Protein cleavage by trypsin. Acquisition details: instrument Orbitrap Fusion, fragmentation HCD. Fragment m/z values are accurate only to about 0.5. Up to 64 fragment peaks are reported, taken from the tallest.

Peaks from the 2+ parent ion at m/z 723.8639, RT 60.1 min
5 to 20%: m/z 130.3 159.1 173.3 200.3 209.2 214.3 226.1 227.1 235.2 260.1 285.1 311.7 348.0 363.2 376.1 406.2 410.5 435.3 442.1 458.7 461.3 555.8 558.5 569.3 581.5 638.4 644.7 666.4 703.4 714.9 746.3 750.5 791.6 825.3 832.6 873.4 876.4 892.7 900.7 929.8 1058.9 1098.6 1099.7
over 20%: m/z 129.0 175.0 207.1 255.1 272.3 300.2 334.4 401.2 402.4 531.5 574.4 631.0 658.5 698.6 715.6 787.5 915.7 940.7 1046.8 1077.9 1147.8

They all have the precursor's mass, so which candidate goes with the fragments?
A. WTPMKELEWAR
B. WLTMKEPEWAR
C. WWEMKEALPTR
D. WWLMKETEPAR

Best fit: B
Matched b and y fragment ions: 5 for A, 11 for B, 2 for C and 2 for D.

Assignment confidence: high
Assignments: 175.0 y1+, 658.5 y5+, 787.5 y6+, 915.7 y7+, 1046.8 y8+, 1147.8 y9+, 574.4 y9++, 631.0 y10++, 300.2 b2+, 401.2 b3+, 272.3 a2+, 714.9 precursor-H2O++